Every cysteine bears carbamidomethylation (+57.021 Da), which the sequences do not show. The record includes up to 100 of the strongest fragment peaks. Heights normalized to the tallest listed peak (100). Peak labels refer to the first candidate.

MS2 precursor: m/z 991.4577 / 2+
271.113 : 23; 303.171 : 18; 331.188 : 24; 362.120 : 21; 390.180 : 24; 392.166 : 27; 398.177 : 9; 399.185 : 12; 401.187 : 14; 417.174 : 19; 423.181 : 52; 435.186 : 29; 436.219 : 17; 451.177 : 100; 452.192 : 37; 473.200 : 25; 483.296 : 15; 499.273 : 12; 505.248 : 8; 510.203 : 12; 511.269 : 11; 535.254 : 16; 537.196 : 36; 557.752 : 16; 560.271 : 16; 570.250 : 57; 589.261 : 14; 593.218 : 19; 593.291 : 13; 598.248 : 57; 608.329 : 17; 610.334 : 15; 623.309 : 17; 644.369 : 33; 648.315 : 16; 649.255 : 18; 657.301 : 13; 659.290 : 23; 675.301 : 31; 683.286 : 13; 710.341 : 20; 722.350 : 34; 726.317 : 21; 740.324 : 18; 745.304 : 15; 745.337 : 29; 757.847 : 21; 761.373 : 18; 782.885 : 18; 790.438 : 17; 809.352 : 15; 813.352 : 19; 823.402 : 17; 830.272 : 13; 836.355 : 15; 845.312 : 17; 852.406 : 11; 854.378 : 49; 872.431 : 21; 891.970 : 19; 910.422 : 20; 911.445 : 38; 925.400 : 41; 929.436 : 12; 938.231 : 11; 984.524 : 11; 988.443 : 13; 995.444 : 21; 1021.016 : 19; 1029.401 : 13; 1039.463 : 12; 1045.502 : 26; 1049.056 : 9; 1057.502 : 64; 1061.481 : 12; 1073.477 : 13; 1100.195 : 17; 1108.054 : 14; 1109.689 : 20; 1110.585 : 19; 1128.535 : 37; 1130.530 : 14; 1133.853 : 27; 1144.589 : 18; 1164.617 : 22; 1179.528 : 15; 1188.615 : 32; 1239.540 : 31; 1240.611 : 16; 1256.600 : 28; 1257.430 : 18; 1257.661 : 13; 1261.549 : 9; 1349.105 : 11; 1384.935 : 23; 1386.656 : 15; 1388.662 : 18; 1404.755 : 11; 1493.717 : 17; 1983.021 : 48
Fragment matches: 451.177 -> b4; 570.250 -> a5; 598.248 -> b5; 722.350 -> y6; 726.317 -> b6; 757.847 -> y13-NH3 2+; 823.402 -> y7; 836.355 -> b7-H2O; 854.378 -> b7; 910.422 -> y8; 925.400 -> b8; 1057.502 -> y9; 1128.535 -> y10; 1256.600 -> y11
Plausible peptides: {"ASEYFQQAFSTAMELMK": "99%"}
Modified residues: none; Formula: C88H132N20O28S2; Theoretical neutral mass: 1980.8961 Da; Intensity explained: 26%; Taxon: Mus musculus; Order taken from the database: A1-Y4, A12-K17

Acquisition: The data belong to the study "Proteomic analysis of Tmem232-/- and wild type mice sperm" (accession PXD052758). The sample derives from Mus musculus. Sample details: material: sperm from caudal epididymis; time: 8 weeks old; multiplexed genotypes: Tmem232 knockout and wild type. The digestion used trypsin. Instrument used: timsTOF Pro. Fragment m/z values are singly charged equivalents where a charge could be assigned, and as recorded otherwise.